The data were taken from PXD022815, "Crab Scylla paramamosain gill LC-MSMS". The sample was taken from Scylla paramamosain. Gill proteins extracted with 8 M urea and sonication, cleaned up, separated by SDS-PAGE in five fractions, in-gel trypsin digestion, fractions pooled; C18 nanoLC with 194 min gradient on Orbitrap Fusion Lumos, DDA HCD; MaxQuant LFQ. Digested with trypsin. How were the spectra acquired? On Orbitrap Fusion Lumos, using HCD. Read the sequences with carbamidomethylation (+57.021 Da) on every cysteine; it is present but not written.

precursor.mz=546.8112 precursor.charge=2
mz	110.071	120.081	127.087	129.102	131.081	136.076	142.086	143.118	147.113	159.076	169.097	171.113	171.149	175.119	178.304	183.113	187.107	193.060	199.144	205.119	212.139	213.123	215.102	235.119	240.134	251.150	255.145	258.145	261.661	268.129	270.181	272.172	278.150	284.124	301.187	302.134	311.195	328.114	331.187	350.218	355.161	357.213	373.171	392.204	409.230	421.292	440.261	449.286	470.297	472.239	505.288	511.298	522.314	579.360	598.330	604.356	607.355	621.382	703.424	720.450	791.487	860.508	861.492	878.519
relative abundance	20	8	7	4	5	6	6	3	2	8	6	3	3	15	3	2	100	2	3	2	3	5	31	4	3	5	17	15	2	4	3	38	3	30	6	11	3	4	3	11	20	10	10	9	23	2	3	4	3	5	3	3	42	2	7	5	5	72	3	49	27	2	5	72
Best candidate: DVSAVVIHPR (high)
Mods: none
Molecular formula: C48H81N15O14
Calculated mass: 1091.6087 Da
Bond coverage: 8 of 9
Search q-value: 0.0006
Precursor neutral mass: 1091.608 Da
Residues whose order the peaks leave open: D1-V2
Marked peaks: 175.119 = y1; 272.172 = y2; 409.230 = y3; 522.314 = y4; 621.382 = y5; 311.195 = y5++; 720.450 = y6; 791.487 = y7; 878.519 = y8; 215.102 = b2; 302.134 = b3; 373.171 = b4; 472.239 = b5; 255.145 = y2-NH3; 392.204 = y3-NH3; 505.288 = y4-NH3; 604.356 = y5-NH3; 703.424 = y6-NH3; 860.508 = y8-H2O; 861.492 = y8-NH3; 284.124 = b3-H2O; 355.161 = b4-H2O; 187.107 = a2; 131.081 = int SA-CO; 143.118 = int AV-CO; 159.076 = int SA; 171.113 = int AV; 171.149 = int VV-CO; 199.144 = int VV; 235.119 = int HP; 240.134 = int VSA-H2O; 251.150 = int IH; 258.145 = int VSA; 270.181 = int AVV; 350.218 = int VIH; 357.213 = int VSAV; 449.286 = int VVIH; 110.071 = immonium H